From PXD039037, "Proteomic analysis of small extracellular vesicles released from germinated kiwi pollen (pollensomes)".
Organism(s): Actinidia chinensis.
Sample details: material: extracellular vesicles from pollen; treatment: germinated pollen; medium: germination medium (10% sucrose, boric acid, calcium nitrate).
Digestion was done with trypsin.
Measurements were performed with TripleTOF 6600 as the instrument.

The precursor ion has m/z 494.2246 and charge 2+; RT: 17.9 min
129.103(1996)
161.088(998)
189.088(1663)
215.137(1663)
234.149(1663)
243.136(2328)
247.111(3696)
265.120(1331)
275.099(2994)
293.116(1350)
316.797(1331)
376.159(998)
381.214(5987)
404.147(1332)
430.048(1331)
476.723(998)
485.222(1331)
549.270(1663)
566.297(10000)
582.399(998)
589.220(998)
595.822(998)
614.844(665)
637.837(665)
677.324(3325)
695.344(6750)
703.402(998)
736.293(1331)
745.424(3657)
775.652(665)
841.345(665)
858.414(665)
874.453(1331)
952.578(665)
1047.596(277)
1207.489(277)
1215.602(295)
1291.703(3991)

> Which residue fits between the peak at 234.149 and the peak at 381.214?
The gap is 147.065, which matches phenylalanine (F), residue mass 147.068.

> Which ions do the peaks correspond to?
mz,ion
234.149,y2 +SK
381.214,y3 +F
566.297,y5 +GQ
695.344,y6 +E
858.414,y7 +Y
293.116,b2 +EY
841.345,b7
129.103,y1-H2O
549.270,y5-NH3
677.324,y6-H2O
275.099,b2-H2O
404.147,b3-H2O
589.220,b5-H2O
736.293,b6-H2O
265.120,a2
485.222,p-H2O++

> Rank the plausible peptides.
EYEGQFSK [0.99]